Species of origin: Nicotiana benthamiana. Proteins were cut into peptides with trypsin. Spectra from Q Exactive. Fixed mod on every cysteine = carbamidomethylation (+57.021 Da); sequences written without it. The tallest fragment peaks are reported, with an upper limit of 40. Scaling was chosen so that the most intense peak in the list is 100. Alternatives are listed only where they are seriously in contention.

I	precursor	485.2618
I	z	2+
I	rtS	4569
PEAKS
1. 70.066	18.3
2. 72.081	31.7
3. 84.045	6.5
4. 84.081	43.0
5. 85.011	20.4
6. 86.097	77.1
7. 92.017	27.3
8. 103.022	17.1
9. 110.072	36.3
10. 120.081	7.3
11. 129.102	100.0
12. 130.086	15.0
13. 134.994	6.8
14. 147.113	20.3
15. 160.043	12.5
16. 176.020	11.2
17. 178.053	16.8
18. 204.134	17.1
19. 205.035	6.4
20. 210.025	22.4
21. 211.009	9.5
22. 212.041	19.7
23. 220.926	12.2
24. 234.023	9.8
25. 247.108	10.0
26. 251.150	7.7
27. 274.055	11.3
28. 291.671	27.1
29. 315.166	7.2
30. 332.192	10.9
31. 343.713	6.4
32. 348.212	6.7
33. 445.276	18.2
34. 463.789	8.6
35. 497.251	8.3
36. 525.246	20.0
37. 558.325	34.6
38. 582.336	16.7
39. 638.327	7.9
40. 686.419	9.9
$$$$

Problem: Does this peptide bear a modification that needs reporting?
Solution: Yes, record cyclisation to pyroglutamate on the N-terminus.

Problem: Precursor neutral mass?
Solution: Multiplying (m/z − 1.00728) by 2 gives a neutral mass of 968.509 Da.

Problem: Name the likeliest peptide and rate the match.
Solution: (-17.03)-QYIHLQGK
Confidence: very strong
Other candidates: none in contention

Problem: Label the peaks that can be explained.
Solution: {"84.05": "a1", "84.08": "imm(K-NH3)", "86.10": "imm(L/I)", "110.07": "imm(H)", "129.10": "y1-H2O", "130.09": "y1-NH3", "147.11": "y1", "204.13": "y2", "247.11": "a2", "291.67": "y5^2", "315.17": "y3-NH3", "332.19": "y3", "348.21": "y6^2", "445.28": "y4", "497.25": "a4", "525.25": "b4", "582.34": "y5", "638.33": "b5"}

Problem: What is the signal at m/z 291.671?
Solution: m/z 291.671 is labelled y5^2, which refers to the last 5 residues (HLQGK), charge 2+.

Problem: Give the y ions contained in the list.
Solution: y1, y2, y3, y4, y5 and y6.

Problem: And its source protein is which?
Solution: Ribonuclease Z, chloroplastic (LOC104210754, A0A1U7UZ54, Nicotiana sylvestris), residues 228 to 235 (shared; other genes: 1).

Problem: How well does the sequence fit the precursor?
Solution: From the calculated m/z, 485.2613, an error of +1.1 ppm follows.